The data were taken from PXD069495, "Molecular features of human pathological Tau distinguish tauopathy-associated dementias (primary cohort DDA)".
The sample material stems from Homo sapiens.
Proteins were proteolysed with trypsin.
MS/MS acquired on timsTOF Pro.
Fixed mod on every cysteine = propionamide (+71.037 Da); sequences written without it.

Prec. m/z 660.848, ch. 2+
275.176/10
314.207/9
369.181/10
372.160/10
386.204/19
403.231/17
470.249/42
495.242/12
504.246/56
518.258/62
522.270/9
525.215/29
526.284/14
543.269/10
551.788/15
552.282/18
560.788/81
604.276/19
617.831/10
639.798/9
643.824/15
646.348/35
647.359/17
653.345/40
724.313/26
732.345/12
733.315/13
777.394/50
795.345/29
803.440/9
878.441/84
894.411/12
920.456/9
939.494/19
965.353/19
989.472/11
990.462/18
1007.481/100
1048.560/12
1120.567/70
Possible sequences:
* SIIETMKDQQK, very strong
Molecular formula: C55H97N15O20S
Matched intensity: 62%
Backbone bonds with an ion: 7 of 10
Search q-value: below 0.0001
From protein: SH3 domain-containing kinase-binding protein 1 (SH3KBP1, Q96B97)
Position in protein: 621-631
Species: Homo sapiens
Measured neutral mass: 1319.681 Da
Labelled peaks: 314.207 -> b3 | 386.204 -> y3-NH3 | 403.231 -> y3 | 495.242 -> y8-H2O++ | 504.246 -> y8++ | 518.258 -> y4 | 526.284 -> b5-H2O | 551.788 -> y9-H2O++ | 560.788 -> y9++ | 646.348 -> y5 | 777.394 -> y6 | 803.440 -> b7 | 878.441 -> y7 | 989.472 -> y8-H2O | 990.462 -> y8-NH3 | 1007.481 -> y8 | 1120.567 -> y9